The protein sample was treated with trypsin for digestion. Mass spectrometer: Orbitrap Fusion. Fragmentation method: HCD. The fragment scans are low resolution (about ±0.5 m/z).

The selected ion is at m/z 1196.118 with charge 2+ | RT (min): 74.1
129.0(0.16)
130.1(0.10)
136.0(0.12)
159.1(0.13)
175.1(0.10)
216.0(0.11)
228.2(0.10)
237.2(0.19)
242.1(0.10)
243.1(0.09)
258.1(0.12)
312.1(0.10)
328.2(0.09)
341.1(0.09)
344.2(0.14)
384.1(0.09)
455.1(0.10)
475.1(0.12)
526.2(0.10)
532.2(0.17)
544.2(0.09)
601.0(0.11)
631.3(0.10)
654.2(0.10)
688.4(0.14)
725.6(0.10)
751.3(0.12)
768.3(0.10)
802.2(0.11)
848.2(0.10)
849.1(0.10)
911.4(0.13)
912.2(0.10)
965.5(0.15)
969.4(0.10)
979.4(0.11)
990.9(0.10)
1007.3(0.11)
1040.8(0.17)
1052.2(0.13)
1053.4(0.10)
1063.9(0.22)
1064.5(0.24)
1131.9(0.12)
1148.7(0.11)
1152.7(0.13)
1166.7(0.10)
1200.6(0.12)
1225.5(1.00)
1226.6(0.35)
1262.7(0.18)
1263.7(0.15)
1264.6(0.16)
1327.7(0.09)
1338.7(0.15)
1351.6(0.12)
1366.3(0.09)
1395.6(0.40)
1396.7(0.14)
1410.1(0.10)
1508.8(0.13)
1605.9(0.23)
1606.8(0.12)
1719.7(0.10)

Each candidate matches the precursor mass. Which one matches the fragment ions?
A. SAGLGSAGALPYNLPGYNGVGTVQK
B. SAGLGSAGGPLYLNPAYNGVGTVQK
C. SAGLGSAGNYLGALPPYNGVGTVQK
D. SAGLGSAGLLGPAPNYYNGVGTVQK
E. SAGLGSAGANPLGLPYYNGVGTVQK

E, peptide SAGLGSAGANPLGLPYYNGVGTVQK. Matched b and y ion counts: 13 for A, 11 for B, 11 for C, 13 for D and 20 for E.

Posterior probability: 0.99
Peak assignments: y1-H2O 129.0 | Imm-Y 136.0 | b2 159.1 | b3 216.0 | y2-NH3 258.1 | b6-H2O 455.1 | y4 475.1 | b7-H2O 526.2 | y5 532.2 | b7 544.2 | b8 601.0 | y6 631.3 | b9-H2O 654.2 | y7 688.4 | b10-H2O 768.3 | y8 802.2 | y9 965.5 | b12-NH3 979.4 | b14-H2O 1148.7 | y24 2+ 1152.7 | b14 1166.7 | y11 1225.5 | y11 iso1 1226.6 | y12 1338.7 | y13 1395.6 | y13 iso1 1396.7 | y14 1508.8 | y15 1605.9 | y15 iso1 1606.8 | y16 1719.7